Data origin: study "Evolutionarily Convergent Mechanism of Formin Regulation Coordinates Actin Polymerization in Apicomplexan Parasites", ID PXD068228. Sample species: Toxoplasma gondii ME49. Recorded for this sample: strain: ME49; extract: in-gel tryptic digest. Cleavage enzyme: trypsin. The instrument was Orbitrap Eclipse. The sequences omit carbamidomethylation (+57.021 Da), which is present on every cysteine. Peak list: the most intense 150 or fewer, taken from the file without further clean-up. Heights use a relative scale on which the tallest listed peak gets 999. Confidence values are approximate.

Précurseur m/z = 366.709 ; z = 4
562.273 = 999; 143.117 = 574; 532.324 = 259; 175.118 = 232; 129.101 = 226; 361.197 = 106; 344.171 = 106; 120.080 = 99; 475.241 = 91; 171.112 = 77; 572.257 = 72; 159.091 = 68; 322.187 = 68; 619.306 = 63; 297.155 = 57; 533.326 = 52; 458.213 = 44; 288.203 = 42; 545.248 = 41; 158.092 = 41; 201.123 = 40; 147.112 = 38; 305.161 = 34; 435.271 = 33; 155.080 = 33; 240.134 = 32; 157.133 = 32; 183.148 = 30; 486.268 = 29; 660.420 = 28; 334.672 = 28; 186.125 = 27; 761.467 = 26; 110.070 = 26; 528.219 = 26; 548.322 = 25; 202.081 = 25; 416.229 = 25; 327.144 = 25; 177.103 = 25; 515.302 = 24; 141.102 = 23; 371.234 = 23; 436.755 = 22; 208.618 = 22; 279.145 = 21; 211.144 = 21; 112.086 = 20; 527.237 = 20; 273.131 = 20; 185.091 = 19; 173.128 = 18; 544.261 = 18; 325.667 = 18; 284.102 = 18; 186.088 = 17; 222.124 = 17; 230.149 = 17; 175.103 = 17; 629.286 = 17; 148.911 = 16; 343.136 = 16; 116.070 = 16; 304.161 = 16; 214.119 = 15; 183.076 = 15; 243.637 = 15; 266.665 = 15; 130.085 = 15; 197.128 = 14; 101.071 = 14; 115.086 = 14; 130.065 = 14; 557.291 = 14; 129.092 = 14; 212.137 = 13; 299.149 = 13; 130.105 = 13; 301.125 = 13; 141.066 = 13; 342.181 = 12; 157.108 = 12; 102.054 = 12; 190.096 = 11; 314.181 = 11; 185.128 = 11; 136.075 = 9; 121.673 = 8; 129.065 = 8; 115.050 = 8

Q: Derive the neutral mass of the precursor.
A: The calculation (m/z − 1.00728) × 4 returns 1462.807 Da.

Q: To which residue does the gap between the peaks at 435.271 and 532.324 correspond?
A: Measured gap 97.053 versus residue mass 97.053: a match to proline (P).

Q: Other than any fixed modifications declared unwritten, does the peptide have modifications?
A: None to report.

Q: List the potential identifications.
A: QKGFGGQTKPIFR, probability 99%

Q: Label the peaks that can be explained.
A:
mz,ion
175.12,y1
322.19,y2
435.27,y3
532.32,y4
266.67,y4^2
660.42,y5
761.47,y6
314.18,b3
157.11,y1-H2O
158.09,y1-NH3
305.16,y2-NH3
515.30,y4-NH3
436.76,y7-NH3^2
240.13,b2-NH3
120.08,b2-H2O^2
297.16,b3-NH3
222.12,b4-H2O^2
279.15,b6-H2O^2
101.07,a1
112.09,imm. R-NH3
533.33,y4+i

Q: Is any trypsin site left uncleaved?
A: 1, on the C-terminal side of K2.

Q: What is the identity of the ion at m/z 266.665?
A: That's y4^2 at m/z 266.665, in other words the last 4 residues (PIFR), charge 2+.

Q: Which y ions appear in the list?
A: y1, y2, y3, y4, y5 and y6.